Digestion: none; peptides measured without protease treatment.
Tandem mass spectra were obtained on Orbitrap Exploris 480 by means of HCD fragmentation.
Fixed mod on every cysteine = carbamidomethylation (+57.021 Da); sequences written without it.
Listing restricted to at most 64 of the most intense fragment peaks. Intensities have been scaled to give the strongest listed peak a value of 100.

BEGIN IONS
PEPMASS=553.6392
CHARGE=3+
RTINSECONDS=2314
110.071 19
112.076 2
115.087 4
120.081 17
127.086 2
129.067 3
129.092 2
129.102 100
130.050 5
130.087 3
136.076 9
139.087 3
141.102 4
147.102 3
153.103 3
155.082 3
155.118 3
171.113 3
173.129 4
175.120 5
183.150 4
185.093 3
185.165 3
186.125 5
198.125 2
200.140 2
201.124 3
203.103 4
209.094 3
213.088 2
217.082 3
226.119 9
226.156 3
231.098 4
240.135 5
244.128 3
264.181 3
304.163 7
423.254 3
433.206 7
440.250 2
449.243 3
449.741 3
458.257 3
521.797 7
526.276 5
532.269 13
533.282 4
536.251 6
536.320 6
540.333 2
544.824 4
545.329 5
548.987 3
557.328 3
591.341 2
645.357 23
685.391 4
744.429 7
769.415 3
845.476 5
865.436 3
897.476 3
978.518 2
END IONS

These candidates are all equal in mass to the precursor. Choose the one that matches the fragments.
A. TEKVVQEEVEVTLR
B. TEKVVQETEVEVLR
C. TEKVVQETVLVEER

C = TEKVVQETVLVEER. Matched b and y ions stand at 6 for A, 7 for B and 11 for C.

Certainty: 99%
Annotated peaks: y1 (175.12), y2 (304.16), y3 (433.21), y4 (532.27), y5 (645.36), y6 (744.43), y7 (845.48), b2 (231.10), b4 (458.26), b5 (557.33), b6 (685.39), b2-18 (213.09), b4-18 (440.25), b8-18 (897.48), b8-18^2 (449.24), a2 (203.10), b8-18^2 M+1 (449.74)